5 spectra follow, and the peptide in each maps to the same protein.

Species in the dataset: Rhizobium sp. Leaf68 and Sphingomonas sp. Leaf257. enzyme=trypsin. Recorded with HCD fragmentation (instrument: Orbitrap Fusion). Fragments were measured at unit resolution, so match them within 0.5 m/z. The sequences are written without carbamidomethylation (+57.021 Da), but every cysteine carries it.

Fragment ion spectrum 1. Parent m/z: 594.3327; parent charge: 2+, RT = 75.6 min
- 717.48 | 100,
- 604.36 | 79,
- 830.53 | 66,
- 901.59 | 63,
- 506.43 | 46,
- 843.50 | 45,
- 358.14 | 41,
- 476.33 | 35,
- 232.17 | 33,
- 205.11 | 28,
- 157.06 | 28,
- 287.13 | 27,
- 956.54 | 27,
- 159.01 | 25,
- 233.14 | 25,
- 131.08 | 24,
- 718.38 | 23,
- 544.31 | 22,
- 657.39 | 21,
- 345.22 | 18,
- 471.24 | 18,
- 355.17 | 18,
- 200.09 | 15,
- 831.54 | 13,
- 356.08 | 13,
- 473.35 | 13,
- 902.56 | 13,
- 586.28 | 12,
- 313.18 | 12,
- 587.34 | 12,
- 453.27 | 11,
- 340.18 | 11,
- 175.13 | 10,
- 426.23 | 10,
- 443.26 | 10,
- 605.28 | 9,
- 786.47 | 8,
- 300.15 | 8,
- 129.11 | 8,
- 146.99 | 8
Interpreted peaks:
175.13,y1
232.17,y2
345.22,y3
476.33,y4
604.36,y5
717.48,y6
830.53,y7
901.59,y8
159.01,b2
287.13,b3
358.14,b4
471.24,b5
843.50,b8
956.54,b9
157.06,y1-H2O
340.18,b4-H2O
453.27,b5-H2O
131.08,a2
443.26,a5
605.28,y5 iso1
718.38,y6 iso1
831.54,y7 iso1
902.56,y8 iso1
Sequence: SAQALIQMIGR
Estimated probability: 99%
Other candidates: none close

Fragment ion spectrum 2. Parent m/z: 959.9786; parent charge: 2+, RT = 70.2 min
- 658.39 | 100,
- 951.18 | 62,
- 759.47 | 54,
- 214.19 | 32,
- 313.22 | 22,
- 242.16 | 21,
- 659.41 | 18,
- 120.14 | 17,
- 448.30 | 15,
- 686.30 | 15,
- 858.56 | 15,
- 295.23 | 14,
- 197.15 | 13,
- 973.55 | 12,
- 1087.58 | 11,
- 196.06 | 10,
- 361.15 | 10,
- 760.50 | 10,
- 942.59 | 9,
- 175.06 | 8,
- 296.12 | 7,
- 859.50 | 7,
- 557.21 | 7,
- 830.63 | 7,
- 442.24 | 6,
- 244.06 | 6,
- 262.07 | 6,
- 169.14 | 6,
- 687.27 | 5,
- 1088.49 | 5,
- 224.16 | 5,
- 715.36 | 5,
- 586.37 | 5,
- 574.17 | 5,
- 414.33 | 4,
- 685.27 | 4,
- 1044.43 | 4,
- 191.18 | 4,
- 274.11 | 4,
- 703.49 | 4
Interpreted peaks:
175.06,y1
274.11,y2
361.15,y3
448.30,y4
658.39,y6
759.47,y7
858.56,y8
973.55,y9
1087.58,y10
242.16,b2
313.22,b3
574.17,b5
703.49,b6
224.16,b2-H2O
295.23,b3-H2O
442.24,b4-H2O
557.21,b5-NH3
685.27,b6-H2O
686.30,b6-NH3
1044.43,b9-NH3
214.19,a2
951.18,parent-H2O^2
120.14,immonium F
659.41,y6 iso1
687.27,b6-NH3 iso1
760.50,y7 iso1
859.50,y8 iso1
1088.49,y10 iso1
Sequence: QIAFNEENDVTPLSSVR
Estimated probability: 99%
Other candidates: none close

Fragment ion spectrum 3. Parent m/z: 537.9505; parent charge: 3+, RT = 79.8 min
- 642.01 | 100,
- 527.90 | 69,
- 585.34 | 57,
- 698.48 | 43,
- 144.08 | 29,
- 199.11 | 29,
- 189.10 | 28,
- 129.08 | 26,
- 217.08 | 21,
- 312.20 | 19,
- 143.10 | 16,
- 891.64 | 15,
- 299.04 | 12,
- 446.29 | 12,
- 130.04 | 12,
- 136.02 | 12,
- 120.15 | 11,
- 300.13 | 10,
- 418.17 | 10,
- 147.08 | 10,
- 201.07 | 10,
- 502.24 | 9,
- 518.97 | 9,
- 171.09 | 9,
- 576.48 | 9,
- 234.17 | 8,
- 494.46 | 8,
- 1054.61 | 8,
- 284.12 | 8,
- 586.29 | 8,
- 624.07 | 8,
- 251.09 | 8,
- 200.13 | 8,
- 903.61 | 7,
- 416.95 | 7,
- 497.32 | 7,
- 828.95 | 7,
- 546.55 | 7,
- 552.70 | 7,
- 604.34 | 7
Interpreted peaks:
147.08,y1
234.17,y2
418.17,y4
891.64,y8
446.29,y8^2
1054.61,y9
527.90,y9^2
585.34,y10^2
642.01,y11^2
698.48,y12^2
217.08,b2
129.08,y1-H2O
518.97,y9-H2O^2
576.48,y10-H2O^2
199.11,b2-H2O
312.20,b3-H2O
189.10,a2
120.15,immonium F
136.02,immonium Y
Sequence: DTLIDYGFRLPSSK
Estimated probability: 99%
Other candidates: none close

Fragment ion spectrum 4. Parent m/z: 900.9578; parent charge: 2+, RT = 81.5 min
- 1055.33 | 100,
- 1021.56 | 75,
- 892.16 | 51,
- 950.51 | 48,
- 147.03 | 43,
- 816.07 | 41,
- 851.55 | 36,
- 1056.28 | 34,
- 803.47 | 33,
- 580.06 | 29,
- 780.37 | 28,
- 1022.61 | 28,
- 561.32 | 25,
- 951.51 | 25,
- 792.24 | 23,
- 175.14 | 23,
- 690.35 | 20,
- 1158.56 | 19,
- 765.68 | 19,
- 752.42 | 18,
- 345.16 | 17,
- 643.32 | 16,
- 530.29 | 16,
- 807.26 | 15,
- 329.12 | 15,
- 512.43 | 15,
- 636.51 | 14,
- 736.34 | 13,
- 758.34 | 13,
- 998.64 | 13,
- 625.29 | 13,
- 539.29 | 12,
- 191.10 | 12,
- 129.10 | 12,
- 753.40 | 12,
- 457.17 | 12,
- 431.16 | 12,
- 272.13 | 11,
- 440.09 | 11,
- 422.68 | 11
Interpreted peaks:
175.14,y1
345.16,y3
561.32,y5
690.35,y6
803.47,y7
950.51,y8
1021.56,y9
1158.56,y10
580.06,y10^2
636.51,y11^2
765.68,y13^2
816.07,y14^2
272.13,b3
530.29,b5
643.32,b6
780.37,b7
998.64,b9
457.17,y4-NH3
625.29,b6-H2O
752.42,a7
851.55,y15^2 or b8
892.16,parent-H2O^2
951.51,y8 iso1
1022.61,y9 iso1
Sequence: VATEELHAFLESEGIR
Estimated probability: 99%
Other candidates: none close

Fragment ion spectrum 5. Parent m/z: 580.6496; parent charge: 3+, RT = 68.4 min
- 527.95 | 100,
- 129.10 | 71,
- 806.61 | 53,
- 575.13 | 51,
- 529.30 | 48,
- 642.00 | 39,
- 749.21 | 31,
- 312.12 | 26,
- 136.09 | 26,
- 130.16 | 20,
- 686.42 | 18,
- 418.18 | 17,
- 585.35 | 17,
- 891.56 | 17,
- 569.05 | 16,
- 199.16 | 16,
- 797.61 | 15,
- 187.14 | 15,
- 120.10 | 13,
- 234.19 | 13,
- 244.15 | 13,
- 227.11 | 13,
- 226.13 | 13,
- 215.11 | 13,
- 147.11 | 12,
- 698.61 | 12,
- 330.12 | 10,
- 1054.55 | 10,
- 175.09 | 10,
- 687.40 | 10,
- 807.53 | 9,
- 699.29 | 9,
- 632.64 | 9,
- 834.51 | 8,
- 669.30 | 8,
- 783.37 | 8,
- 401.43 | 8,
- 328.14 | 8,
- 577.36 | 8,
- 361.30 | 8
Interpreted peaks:
147.11,y1
234.19,y2
418.18,y4
687.40,y6
834.51,y7
891.56,y8
1054.55,y9
527.95,y9^2
585.35,y10^2
642.00,y11^2
698.61,y12^2
749.21,y13^2
806.61,y14^2
244.15,b2
686.42,b6
129.10,y1-H2O
226.13,b2-H2O
227.11,b2-NH3
328.14,b3-NH3
669.30,b6-NH3 or y6-H2O
797.61,b14^2 or y14-H2O^2
120.10,immonium F
136.09,immonium Y
Sequence: KDTLIDYGFRLPSSK
Estimated probability: 99%
Other candidates: none close

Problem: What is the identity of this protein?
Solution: Excinuclease ABC subunit UvrB (uvrB, A0A7Y7QYT3, Sphingomonas sanguinis).

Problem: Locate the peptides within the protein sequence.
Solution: KDTLIDYGFRLPSSK (359-373), DTLIDYGFRLPSSK (360-373), VATEELHAFLESEGIR (458-473), SAQALIQMIGR (532-542), QIAFNEENDVTPLSSVR (576-592).

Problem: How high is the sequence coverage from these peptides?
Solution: The peptides cover 59 of the 658 residues, i.e. 9%.